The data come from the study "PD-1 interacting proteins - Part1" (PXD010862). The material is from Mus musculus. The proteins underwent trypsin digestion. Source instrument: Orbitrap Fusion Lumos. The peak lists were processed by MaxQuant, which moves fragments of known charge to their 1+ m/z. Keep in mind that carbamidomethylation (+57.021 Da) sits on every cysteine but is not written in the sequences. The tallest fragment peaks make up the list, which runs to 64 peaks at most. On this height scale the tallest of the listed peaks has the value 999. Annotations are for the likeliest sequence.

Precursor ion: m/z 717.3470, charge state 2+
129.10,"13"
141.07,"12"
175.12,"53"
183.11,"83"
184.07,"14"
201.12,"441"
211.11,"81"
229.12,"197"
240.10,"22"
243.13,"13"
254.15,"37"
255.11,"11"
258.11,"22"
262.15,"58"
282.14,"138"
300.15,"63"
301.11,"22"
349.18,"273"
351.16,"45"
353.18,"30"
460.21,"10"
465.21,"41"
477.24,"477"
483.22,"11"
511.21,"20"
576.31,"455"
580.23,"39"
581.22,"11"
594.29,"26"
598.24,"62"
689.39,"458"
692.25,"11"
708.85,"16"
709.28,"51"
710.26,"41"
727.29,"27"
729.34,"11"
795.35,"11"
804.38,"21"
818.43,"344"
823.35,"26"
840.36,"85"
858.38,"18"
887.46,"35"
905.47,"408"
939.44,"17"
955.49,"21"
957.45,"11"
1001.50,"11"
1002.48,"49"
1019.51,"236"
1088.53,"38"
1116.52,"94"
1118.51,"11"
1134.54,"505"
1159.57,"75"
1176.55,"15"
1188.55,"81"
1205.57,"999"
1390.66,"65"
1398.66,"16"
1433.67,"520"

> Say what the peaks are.
y(1) 175.12
y(2) 262.15
y(3) 349.18
y(4) 477.24
y(5) 576.31
y(6) 689.39
y(7) 818.43
y(8) 905.47
y(9) 1019.51
y(10) 1134.54
y(11) 1205.57
b(2) 229.12
b(3) 300.15
b(8) 858.38
b(9) 957.45
y(4)-NH3 460.21
y(8)-H2O 887.46
y(9)-H2O 1001.50
y(9)-NH3 1002.48
y(10)-H2O 1116.52
y(11)-NH3 1188.55
y(11)-H2O++ 594.29
b(2)-H2O 211.11
b(3)-H2O 282.14
b(5)-H2O 511.21
b(6)-H2O 598.24
b(7)-H2O 727.29
b(9)-H2O 939.44
a(2) 201.12
EL internal 243.13
AS(+27.99)N internal 301.11

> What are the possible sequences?
EVAS(+27.99)NSELVQSSR (prob. 90%)

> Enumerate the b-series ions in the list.
b2, b3, b8 and b9.

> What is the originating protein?
Keratin, type I cytoskeletal 16 (KRT16, P08779, Homo sapiens), residues 318 to 330.

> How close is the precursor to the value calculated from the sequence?
Theoretical m/z = 717.3470, thus error = 0.0 ppm.